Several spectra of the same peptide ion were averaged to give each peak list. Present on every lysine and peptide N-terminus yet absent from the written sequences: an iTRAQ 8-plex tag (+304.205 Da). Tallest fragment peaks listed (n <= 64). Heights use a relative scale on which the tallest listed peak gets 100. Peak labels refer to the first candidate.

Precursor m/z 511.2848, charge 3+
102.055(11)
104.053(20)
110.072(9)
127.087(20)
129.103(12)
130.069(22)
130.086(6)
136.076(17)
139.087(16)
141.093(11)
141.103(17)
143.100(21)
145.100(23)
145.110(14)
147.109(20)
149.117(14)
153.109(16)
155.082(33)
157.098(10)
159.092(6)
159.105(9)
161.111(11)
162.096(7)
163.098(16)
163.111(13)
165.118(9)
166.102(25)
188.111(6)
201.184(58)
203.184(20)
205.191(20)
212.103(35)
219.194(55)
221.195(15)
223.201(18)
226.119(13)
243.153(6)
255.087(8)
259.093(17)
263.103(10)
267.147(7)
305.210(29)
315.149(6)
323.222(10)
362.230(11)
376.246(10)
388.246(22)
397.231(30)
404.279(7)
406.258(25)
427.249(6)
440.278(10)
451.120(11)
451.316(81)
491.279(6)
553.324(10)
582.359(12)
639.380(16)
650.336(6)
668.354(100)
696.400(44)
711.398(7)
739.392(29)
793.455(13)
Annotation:
451.316	y1 +K
582.359	y2 +M
639.380	y3 +G
696.400	y4 +G
793.455	y5 +P
397.231	y5(2+)
406.258	b1 +T
553.324	b2 +F
668.354	b3 +D
739.392	b4 +A
650.336	b3-H2O
711.398	a4
212.103	internal PGG
226.119	internal APG
104.053	immonium M
305.210	whole tag
Sequences that fit: {"TFDAPGGMK": 0.99}
Molecular formula: C54[13C]14H110N16[15N]2O19S | Monoisotopic mass: 1530.8326 Da | Backbone bonds with an ion: 8 of 8 | Species: Escherichia coli

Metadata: Organism: Escherichia coli. Peptide fragmentation: HCD.